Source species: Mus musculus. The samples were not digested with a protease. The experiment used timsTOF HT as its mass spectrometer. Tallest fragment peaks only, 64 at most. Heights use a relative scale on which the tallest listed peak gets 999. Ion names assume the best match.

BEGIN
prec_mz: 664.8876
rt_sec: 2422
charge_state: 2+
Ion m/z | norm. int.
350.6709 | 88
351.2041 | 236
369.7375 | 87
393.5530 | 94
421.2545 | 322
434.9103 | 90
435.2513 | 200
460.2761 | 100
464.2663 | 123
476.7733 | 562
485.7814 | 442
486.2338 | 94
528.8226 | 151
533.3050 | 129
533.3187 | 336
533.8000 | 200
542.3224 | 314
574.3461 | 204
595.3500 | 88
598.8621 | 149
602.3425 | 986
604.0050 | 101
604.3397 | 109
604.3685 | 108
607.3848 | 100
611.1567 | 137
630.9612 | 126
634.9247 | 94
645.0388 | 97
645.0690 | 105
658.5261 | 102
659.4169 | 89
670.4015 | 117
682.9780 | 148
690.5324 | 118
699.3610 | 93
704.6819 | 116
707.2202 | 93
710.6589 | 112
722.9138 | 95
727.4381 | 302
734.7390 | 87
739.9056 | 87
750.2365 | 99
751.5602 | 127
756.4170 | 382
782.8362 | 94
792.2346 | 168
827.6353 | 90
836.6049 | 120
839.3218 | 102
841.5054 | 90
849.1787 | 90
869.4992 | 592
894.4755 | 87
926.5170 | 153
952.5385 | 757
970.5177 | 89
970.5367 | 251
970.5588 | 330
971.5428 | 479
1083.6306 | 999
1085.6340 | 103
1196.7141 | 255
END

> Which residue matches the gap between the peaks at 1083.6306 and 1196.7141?
It works out to 113.0835, which fits leucine or isoleucine (L/I) (residue mass 113.0841).

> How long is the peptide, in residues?
Number of residues: 12.

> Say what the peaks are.
y4: 460.2761
y7: 727.4381
b5: 602.3425
b7: 756.4170
b8: 869.4992
b8++: 435.2513
b9: 970.5367
b9++: 485.7814
b10: 1083.6306
b10++: 542.3224
b11: 1196.7141
b11++: 598.8621
b9-H2O: 952.5385
b9-H2O++: 476.7733
b10-H2O++: 533.3187
b10-NH3++: 533.8000
a5: 574.3461
a8: 841.5054

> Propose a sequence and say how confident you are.
1. AFRNIPGITLLN - very strong

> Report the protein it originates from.
Large ribosomal subunit protein uL4 (Rpl4, Q9D8E6), residues 220 to 231.

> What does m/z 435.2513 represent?
It is b8++ at m/z 435.2513: the first 8 residues (AFRNIPGI), charge 2+.

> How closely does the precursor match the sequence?
Taking 664.8879 as the calculated m/z, the error equals -0.4 ppm.